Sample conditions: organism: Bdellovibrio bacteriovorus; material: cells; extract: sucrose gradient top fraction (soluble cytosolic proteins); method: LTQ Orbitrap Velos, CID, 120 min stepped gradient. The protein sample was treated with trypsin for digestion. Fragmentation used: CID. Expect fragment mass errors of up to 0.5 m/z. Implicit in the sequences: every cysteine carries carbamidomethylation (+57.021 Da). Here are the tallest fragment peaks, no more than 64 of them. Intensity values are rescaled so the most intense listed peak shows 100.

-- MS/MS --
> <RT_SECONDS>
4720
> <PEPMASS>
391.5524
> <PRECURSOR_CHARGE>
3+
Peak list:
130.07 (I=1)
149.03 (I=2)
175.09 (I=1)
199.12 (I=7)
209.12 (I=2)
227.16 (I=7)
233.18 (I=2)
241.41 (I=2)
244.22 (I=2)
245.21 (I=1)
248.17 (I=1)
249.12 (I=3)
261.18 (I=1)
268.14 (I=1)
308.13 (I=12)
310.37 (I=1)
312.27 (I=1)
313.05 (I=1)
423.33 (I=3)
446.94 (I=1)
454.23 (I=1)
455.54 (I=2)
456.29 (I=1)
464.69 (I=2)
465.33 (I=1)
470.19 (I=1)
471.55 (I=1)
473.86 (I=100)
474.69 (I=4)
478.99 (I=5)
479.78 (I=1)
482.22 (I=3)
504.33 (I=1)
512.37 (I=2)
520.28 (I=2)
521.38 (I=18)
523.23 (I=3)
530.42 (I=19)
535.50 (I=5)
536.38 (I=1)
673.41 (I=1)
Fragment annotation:
| m/z | ion |
|---|---|
| 482.22 | y4 |
| 423.33 | y7++ |
| 473.86 | y8++ |
| 530.42 | y9++ |
| 227.16 | b2 |
| 464.69 | y8-H2O++ |
| 521.38 | y9-H2O++ |
Peptide: ILTSFELGHR 99%
Molecular formula: C53H85N15O15
Precursor mass error: +0.4 ppm
Matched intensity: 66%
Protein: Putative haloacid dehalogenase-like hydrolase (Bd2289, Q6MKU2)
Position in protein: 131-140
Precursor neutral mass: 1171.635 Da